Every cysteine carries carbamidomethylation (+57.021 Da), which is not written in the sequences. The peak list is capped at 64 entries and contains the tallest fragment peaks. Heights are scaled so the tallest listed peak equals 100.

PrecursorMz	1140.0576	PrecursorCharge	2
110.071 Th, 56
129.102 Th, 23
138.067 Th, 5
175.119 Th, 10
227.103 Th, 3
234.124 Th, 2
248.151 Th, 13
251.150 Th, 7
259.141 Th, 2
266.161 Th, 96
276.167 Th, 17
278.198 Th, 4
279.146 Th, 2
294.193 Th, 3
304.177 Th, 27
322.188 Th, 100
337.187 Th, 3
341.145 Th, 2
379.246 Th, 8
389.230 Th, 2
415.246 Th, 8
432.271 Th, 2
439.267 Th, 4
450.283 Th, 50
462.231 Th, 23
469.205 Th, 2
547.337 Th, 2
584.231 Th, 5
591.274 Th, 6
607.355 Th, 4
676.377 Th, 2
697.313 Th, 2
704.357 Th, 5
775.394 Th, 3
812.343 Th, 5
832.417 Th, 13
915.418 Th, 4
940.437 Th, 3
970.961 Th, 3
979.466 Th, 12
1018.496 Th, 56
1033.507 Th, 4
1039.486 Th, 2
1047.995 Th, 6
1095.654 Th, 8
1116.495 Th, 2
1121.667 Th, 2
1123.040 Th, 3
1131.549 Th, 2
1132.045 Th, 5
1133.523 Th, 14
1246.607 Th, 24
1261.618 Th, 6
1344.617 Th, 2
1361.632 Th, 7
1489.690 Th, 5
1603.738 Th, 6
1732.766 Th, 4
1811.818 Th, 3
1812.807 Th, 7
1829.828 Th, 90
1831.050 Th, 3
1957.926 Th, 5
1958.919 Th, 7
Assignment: ALHKPENQDIDWGALEGETR
Est. probability: 0.99
Modifications: none
Chemical formula: C98H151N29O34
From protein: Plastin-2 (LCP1, P13796)
Position in protein: 376-395
Protein's organism: Homo sapiens
Observed mass: 2278.101 Da
Stretches of unproven order: A1-L2, G17-E18
Interpreted peaks:
322.188,b3
266.161,internal-HK
1829.828,y16
1018.496,y9
110.071,Imm-H
450.283,b4
304.177,b3-H2O
1246.607,y11
462.231,y4
276.167,y2
1133.523,y10
832.417,y8
979.466,y17++
175.119,y1
379.246,internal-LHK
1361.632,y12
251.150,internal-LH
1812.807,y16-NH3
1958.919,y17 isotope
1261.618,b11
1603.738,y14
591.274,y5
1047.995,y18++
704.357,y6
1489.690,y13
584.231,internal-PENQD
1132.045,p-NH3++ isotope
1957.926,y17
1033.507,b9
915.418,y16++
1732.766,y15
775.394,y7
970.961,y17-NH3++
1811.818,y16-H2O
227.103,internal-PE
294.193,a3
341.145,internal-PEN
469.205,internal-PENQ
697.313,internal-PENQDI
1344.617,y12-NH3
676.377,b6
1131.549,p-NH3++
432.271,b4-H2O
547.337,b5
1039.486,y18-NH3++
1116.495,y10-NH3
259.141,y2-NH3

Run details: Sample species: Homo sapiens. Sample conditions: clinical group: histologically normal; time: fetal; material: placenta; extract: basic reversed-phase peptide fractionation; method: basic reversed-phase fractionation, LTQ Orbitrap Elite; fraction: 15. Fragmentation: HCD.